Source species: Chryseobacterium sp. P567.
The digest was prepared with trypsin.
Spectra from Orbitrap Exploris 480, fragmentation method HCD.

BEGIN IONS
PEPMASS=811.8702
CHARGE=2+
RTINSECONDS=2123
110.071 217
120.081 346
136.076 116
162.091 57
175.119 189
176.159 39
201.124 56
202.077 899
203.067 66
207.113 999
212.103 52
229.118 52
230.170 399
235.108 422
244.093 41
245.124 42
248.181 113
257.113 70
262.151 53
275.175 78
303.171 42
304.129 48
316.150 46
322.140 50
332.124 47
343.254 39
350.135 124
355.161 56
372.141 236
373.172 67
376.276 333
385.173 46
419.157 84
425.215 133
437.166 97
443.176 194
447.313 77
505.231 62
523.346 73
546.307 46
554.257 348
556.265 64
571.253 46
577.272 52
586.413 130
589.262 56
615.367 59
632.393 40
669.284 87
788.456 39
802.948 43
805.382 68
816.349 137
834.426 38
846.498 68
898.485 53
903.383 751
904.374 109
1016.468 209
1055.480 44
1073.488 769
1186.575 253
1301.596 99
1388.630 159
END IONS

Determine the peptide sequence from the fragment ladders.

The precursor sits at m/z 811.8702 with charge 2+, so the neutral mass is 1621.726 Da.

Take water plus a proton (19.018) as the start and read the y series from the C-terminus:
y1 175.119: +156.101 = R
y2 262.151: +87.032 = S
y3 425.215: +163.064 = Y
y4 554.257: +129.042 = E
y5 669.284: +115.027 = D
y6 816.349: +147.065 = F
y7 903.383: +87.034 = S
y8 1016.468: +113.085 = L/I
y9 1073.488: +57.020 = G
y10 1186.575: +113.087 = L/I
y11 1301.596: +115.021 = D
y12 1388.630: +87.034 = S
Mass difference, last y ion to MH+: 234.10 = a mass that would fit A + Y, or F + S, or H + P

The b ladder begins at 1.007 (a proton) and is read from the N-terminus:
b2 235.108: +234.101 = a mass that would fit A + Y, or F + S, or H + P
b3 322.140: +87.032 = S
b4 437.166: +115.026 = D

The steps fix <gap 234.101>SDLGLSFDEYSR, where a mass stands for residues that they leave open. I and L are not distinguished.

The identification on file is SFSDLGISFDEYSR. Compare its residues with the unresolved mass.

SF weighs 234.100, for the gap of 234.101.
The peptide's calculated mass is 1621.726 Da.

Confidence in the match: 99%
Identified fragments: 120.08: Imm-F, 136.08: Imm-Y, 175.12: y1, 201.12: int(IS), 203.07: int(SD), 207.11: a2, 229.12: int(DL), 235.11: b2, 245.12: y2-17, 262.15: y2, 304.13: b3-18, 316.15: int(SDL), 322.14: b3, 332.12: int(FSD-18), 350.14: int(FSD), 373.17: int(SDLG), 419.16: b4-18, 425.22: y3, 437.17: b4, 554.26: y4, 589.26: b6-18, 669.28: y5, 816.35: y6, 903.38: y7, 1016.47: y8, 1055.48: y9-18, 1073.49: y9, 1186.58: y10, 1301.60: y11, 1388.63: y12